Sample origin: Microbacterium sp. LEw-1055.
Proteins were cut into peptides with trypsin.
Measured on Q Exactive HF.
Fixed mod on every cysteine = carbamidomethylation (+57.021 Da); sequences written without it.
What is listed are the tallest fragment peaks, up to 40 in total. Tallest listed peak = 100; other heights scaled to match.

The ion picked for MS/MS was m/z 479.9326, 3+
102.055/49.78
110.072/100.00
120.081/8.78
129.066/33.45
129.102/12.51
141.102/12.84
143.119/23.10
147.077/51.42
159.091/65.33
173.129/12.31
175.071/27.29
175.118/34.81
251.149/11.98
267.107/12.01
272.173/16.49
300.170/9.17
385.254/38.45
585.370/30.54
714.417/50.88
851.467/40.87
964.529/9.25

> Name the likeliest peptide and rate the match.
1. SSIWLHESIPLR | 0.99

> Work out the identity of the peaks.
102.055 (imm(E)), 110.072 (imm(H)), 147.077 (a(2)), 159.091 (imm(W)), 175.071 (b(2)), 175.118 (y(1)), 251.149 (internal-LH), 267.107 (internal-HE), 272.173 (internal-IW-28), 300.170 (internal-IW), 385.254 (y(3)), 585.370 (y(5)), 714.417 (y(6)), 851.467 (y(7))

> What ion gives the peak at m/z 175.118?
The peak at m/z 175.118 is the ion y(1), which here means the last residue (R), charge 1+.

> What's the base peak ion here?
m/z 110.072 is due to imm(H), that is, the immonium ion of histidine.

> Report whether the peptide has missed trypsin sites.
Count: 0.

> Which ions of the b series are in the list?
b2.